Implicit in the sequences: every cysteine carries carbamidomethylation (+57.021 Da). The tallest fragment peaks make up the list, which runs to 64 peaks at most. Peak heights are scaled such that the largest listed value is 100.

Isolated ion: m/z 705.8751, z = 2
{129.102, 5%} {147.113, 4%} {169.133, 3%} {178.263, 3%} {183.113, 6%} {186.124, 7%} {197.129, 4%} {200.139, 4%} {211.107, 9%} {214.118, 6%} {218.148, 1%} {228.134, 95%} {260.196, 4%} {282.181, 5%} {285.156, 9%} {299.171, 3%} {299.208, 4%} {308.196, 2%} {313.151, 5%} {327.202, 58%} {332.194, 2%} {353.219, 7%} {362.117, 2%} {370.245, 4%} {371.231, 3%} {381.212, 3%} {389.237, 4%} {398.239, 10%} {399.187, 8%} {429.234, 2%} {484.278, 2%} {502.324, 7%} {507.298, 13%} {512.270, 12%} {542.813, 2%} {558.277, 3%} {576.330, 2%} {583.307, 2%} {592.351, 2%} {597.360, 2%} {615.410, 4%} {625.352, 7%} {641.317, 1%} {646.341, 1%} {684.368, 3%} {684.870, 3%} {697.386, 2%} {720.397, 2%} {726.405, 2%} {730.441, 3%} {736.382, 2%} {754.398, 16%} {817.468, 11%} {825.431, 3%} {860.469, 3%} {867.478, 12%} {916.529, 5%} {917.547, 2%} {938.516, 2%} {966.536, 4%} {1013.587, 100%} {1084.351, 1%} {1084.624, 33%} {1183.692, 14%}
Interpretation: [Carbamyl]-TDGKVFQFLNAK
ID confidence: 35%
Also possible: other (prob. 65%)
Observed mass: 1409.736 Da
Explained peaks:
147.11 → y1
218.15 → y2
332.19 → y3
592.35 → y5
720.40 → y6
867.48 → y7
966.54 → y8
576.33 → y10^2
129.10 → y1-H2O
200.14 → y2-H2O

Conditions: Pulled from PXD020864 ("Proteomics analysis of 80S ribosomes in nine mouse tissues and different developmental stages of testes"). Material from Mus musculus was analysed. Proteins were proteolysed with trypsin. Fragment spectra were generated by HCD and measured on Orbitrap Fusion Lumos.